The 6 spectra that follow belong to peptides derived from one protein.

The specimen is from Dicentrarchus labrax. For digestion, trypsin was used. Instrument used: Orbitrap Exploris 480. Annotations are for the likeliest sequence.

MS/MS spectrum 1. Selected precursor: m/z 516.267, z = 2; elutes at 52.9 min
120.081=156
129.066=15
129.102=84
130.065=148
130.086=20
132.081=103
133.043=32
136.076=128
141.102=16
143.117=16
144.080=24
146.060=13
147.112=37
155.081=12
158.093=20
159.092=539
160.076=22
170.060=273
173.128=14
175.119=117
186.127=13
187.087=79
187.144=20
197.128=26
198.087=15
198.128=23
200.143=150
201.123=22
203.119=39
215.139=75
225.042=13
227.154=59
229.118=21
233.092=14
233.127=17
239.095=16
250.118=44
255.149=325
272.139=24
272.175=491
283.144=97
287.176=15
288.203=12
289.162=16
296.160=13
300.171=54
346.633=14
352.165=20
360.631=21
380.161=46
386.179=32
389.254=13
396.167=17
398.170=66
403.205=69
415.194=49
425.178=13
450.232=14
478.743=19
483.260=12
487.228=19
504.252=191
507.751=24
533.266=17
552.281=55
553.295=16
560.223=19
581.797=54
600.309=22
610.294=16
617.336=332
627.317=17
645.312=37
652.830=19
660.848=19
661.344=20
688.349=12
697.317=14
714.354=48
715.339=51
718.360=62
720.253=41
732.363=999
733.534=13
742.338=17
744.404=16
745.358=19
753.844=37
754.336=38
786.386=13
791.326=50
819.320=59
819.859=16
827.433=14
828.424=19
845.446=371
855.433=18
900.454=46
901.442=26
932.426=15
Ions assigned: 175.119: y1 +R, 289.162: y2 +N, 403.205: y3 +N, 504.252: y4 +T, 617.336: y5 +L, 732.363: y6 +D, 845.446: y7 +L, 300.171: b2 +WL, 415.194: b3 +D, 158.093: y1-NH3, 272.139: y2-NH3, 386.179: y3-NH3, 487.228: y4-NH3, 600.309: y5-NH3, 714.354: y6-H2O, 715.339: y6-NH3, 827.433: y7-H2O, 828.424: y7-NH3, 272.175: a2, 507.751: precursor-NH3++, 187.144: int. LT-CO, 197.128: int. LT-H2O, 201.123: int. LD-CO, 215.139: int. LT, 229.118: int. LD, 159.092: Imm-W
Suggested sequence: WLDLTNNR
Est. probability: 0.99
Next best: none

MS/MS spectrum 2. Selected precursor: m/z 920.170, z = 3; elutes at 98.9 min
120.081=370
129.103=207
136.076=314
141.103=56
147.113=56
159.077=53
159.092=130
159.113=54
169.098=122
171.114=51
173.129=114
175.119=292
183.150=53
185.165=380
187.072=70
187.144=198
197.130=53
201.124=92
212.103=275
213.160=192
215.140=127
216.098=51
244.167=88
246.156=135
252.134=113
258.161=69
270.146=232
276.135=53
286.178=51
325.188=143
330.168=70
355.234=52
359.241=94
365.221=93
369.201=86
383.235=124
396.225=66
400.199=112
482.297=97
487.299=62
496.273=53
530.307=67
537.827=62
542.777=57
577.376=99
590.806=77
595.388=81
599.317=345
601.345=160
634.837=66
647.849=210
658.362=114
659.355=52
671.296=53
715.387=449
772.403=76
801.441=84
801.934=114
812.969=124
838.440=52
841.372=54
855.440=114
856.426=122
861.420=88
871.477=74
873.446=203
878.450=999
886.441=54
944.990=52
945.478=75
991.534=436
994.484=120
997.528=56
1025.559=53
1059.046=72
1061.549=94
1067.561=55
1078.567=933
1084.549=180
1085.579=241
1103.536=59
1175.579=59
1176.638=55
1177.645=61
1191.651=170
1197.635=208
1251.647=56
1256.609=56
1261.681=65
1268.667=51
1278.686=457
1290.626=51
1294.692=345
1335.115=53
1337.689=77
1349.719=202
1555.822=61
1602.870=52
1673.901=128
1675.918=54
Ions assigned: 175.119: y1 +R, 246.156: y2 +A, 359.241: y3 +L, 487.299: y4 +Q, 601.345: y5 +N, 715.387: y6 +N, 878.450: y7 +Y, 991.534: y8 +L, 496.273: y8++, 1078.567: y9 +S, 1191.651: y10 +L, 1278.686: y11 +S, 1349.719: y12 +A, 1673.901: y15 +PNL, 213.160: b2 +VI, 482.297: b5 +PAT, 595.388: b6 +I, 861.420: y7-NH3, 1061.549: y9-NH3, 577.376: b6-H2O, 185.165: a2, 141.103: int. PA-CO, 159.077: int. AS, 169.098: int. PA, 173.129: int. SL-CO, 187.144: int. TI-CO, 197.130: int. TI-H2O, 201.124: int. SL, 212.103: int. PN, 215.140: int. TI, 216.098: int. NT, 252.134: int. PAT-H2O, 270.146: int. PAT, 276.135: int. FQ, 286.178: int. ATI, 325.188: int. PNL, 396.225: int. PNLA, 658.362: int. PATIFQ, 120.081: Imm-F, 136.076: Imm-Y
Suggested sequence: VIPATIFQNTPNLASLSLYNNQLAR
Est. probability: 0.99
Next best: none

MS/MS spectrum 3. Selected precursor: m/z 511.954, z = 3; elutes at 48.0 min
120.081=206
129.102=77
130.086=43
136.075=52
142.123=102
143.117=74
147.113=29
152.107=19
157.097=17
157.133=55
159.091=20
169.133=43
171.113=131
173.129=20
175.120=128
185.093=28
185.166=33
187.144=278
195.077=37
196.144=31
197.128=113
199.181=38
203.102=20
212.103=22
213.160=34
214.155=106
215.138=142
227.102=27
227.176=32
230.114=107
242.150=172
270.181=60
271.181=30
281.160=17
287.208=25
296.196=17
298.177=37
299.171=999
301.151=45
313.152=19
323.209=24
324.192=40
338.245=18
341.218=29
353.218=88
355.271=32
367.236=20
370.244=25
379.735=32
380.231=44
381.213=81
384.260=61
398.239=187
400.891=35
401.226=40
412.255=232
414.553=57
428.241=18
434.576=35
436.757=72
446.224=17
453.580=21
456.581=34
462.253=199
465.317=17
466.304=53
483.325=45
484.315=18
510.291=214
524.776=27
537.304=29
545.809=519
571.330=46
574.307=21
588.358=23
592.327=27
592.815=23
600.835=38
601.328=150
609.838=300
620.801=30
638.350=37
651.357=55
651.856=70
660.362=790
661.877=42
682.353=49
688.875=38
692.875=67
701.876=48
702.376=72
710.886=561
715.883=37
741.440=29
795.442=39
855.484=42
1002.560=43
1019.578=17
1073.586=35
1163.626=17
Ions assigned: 175.120: y1 +R, 588.358: y5, 379.735: y7++ +GL, 436.757: y8++ +N, 1019.578: y9 +F, 510.291: y9++, 545.809: y10++ +A, 609.838: y11++ +Q, 660.362: y12++ +T, 710.886: y13++ +T, 215.138: b2 +IT, 571.330: y5-NH3, 741.440: y7-NH3, 855.484: y8-NH3, 428.241: y8-NH3++, 1073.586: y10-NH3, 600.835: y11-H2O++, 601.328: y11-NH3++, 651.357: y12-H2O++, 701.876: y13-H2O++, 702.376: y13-NH3++, 197.128: b2-H2O, 298.177: b3-H2O, 187.144: a2, 143.117: int. GL-CO, 171.113: int. GL, 185.093: int. TT-H2O, 203.102: int. TT, 212.103: int. TQ-H2O, 230.114: int. TQ, 301.151: int. TQA, 120.081: Imm-F, 651.856: y12-H2O++ 13C
Suggested sequence: ITTQAFNGLSGLRR
Est. probability: 0.99
Next best: none

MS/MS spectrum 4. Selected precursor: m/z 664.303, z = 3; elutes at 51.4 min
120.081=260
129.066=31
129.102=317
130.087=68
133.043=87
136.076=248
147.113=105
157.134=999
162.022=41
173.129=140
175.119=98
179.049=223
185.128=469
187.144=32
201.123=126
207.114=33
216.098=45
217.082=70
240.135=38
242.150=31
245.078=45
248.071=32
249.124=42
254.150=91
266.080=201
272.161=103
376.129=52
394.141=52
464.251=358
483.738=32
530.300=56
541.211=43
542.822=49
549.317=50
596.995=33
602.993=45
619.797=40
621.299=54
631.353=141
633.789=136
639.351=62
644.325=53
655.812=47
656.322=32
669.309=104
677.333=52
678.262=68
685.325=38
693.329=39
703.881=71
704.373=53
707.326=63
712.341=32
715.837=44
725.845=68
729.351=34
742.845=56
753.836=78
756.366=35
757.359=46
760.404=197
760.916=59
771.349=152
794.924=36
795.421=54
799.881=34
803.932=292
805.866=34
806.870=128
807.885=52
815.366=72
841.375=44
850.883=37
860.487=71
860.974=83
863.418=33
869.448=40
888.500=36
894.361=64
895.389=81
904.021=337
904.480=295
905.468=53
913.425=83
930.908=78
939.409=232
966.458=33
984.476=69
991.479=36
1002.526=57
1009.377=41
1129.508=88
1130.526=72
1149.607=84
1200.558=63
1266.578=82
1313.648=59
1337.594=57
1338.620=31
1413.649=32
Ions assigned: 179.049: y1 +C[+57.0215], 266.080: y2 +S, 394.141: y3 +Q, 541.211: y4 +F, 678.262: y5 +H, 1009.377: y8 +DSE, 753.836: y12++, 939.409: y16++, 185.128: b2 +LA, 242.150: b3 +G, 869.448: b8, 1313.648: b12, 725.845: b13++ +H, 863.418: b15++ +FQ, 248.071: y2-H2O, 376.129: y3-H2O, 895.389: y15-NH3++, 930.908: y16-NH3++, 157.134: a2, 120.081: Imm-F, 133.043: Imm-C(cam)
Suggested sequence: LAGQDLRDIDSEHFQSC[+57.0215]
Est. probability: 0.99
Next best: none

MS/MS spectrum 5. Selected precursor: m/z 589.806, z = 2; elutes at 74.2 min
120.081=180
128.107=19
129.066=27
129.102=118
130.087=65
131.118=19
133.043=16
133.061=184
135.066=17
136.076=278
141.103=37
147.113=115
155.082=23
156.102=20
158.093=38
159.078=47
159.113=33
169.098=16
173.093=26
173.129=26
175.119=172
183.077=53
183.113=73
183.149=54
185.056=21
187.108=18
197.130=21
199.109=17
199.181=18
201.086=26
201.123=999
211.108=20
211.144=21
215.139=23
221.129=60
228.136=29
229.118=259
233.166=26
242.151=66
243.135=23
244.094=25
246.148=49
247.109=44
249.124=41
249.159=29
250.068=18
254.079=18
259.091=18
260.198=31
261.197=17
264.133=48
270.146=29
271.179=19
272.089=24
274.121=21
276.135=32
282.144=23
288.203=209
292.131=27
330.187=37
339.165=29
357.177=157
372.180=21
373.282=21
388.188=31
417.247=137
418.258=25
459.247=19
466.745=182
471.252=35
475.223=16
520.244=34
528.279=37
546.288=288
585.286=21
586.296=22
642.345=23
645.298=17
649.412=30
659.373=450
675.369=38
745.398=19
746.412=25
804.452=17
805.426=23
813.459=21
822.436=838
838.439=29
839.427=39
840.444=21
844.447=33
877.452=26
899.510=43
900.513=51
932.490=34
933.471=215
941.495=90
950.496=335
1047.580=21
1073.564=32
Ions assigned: 175.119: y1 +R, 288.203: y2 +L, 417.247: y3 +E, 546.288: y4 +E, 659.373: y5 +L, 330.187: y5++, 822.436: y6 +Y, 950.496: y7 +Q, 229.118: b2 +DL, 357.177: b3 +Q, 520.244: b4 +Y, 158.093: y1-NH3, 271.179: y2-NH3, 528.279: y4-H2O, 642.345: y5-NH3, 932.490: y7-H2O, 933.471: y7-NH3, 466.745: y7-H2O++, 211.108: b2-H2O, 339.165: b3-H2O, 201.123: a2, 215.139: int. LE-CO, 242.151: int. LQ, 243.135: int. LE, 259.091: int. EE, 264.133: int. QY-CO, 292.131: int. QY, 372.180: int. LEE, 136.076: Imm-Y
Suggested sequence: DLQYLEELR
Est. probability: 0.99
Next best: none

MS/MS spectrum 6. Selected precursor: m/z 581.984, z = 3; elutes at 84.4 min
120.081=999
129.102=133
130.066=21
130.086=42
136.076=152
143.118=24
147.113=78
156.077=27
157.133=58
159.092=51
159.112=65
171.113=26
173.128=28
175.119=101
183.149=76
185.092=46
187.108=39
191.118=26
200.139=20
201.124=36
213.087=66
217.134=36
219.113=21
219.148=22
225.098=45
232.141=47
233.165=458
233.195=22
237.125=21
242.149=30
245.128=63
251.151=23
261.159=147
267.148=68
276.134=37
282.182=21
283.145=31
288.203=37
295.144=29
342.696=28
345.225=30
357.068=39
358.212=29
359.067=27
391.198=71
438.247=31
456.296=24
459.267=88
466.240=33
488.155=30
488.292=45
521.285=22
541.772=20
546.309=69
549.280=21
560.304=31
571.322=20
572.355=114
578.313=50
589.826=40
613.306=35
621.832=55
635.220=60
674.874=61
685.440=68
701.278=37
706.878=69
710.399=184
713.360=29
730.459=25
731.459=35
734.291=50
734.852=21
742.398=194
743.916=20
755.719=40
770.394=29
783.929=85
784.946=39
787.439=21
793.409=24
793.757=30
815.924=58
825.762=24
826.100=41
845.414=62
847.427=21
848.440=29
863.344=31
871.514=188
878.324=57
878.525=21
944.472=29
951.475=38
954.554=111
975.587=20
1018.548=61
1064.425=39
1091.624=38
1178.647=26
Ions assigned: 175.119: y1 +R, 232.141: y2 +G, 345.225: y3 +L, 459.267: y4 +N, 572.355: y5 +L, 685.440: y6 +L, 871.514: y7 +W, 1018.548: y8 +M[+15.9949], 578.313: y9++ +H, 621.832: y10++ +S, 706.878: y12++ +GL, 742.398: y13++ +A, 815.924: y14++ +F, 261.159: b2 +LF, 954.554: y8-CH4SO, 546.309: y9-CH4SO++, 1178.647: y10-CH4SO, 589.826: y10-CH4SO++, 613.306: y10-NH3++, 674.874: y12-CH4SO++, 710.399: y13-CH4SO++, 783.929: y14-CH4SO++, 571.322: b6-H2O, 233.165: a2, 143.118: int. GL-CO, 171.113: int. GL, 173.128: int. LS-CO, 191.118: int. FA-CO, 201.124: int. LS, 219.113: int. FA, 225.098: int. SH, 242.149: int. AGL, 276.134: int. FAG, 120.081: Imm-F, 159.092: Imm-W
Suggested sequence: LFAGLSHM[+15.9949]WLLNLGR
Est. probability: 0.99
Next best: none

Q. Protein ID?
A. Insulin-like growth factor binding protein, acid labile subunit (A0A8C4ISS9).

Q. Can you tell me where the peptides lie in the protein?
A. VIPATIFQNTPNLASLSLYNNQLAR (162-186), LFAGLSHMWLLNLGR (191-205), WLDLTNNR (296-303), DLQYLEELR (338-346), ITTQAFNGLSGLRR (427-440), LAGQDLRDIDSEHFQSC (593-609).

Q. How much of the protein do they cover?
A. Residues covered: 88; residues in the protein: 609; coverage: 14%.